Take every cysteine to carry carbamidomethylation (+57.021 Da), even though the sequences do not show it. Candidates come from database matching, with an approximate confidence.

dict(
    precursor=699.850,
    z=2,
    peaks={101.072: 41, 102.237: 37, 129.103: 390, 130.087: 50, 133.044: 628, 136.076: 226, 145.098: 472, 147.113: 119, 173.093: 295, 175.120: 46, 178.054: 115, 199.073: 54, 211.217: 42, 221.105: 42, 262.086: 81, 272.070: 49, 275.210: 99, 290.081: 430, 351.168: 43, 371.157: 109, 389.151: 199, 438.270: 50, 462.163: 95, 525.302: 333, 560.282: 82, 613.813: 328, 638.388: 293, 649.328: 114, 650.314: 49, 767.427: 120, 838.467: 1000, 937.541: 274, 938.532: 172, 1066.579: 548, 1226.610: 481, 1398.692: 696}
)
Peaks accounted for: y1-H2O 129.10; y1-NH3 130.09; immonium C(cam) 133.04; immonium Y 136.08; a2 145.10; y1 147.11; b2 173.09; int. CE-CO 262.09; int. CE-H2O 272.07; y2 275.21; int. CE 290.08; int. CEV 389.15; y3 438.27; b4 462.16; y4 525.30; y10++ 613.81; y5 638.39; y11++ 649.33; y6 767.43; y7 838.47; y8 937.54; y9 1066.58; y10 1226.61; precursor 1398.69
Proposed peptide: TACEVAEISYKK
P(correct): 99%
Modified residues: only the fixed ones
Chemical formula: C60H99N15O21S
Organism: Enterobacter cloacae
Precursor neutral mass: 1397.685 Da

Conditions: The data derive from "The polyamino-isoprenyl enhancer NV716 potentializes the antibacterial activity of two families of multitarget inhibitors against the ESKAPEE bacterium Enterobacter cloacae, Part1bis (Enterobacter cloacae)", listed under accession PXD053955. The biological source of the sample is Enterobacter cloacae. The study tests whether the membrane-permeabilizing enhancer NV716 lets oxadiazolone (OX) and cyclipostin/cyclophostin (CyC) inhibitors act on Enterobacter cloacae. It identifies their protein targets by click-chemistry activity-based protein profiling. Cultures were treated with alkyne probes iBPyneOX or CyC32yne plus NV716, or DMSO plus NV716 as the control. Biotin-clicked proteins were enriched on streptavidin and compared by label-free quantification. Sample conditions: strain: ATCC 23355; material: cell lysate; extract: streptavidin enrichment of click-labelled proteins. The proteins had been digested by trypsin. The experiment used Q Exactive Plus as its mass spectrometer. The peak lists were processed by MaxQuant, which moves fragments of known charge to their 1+ m/z.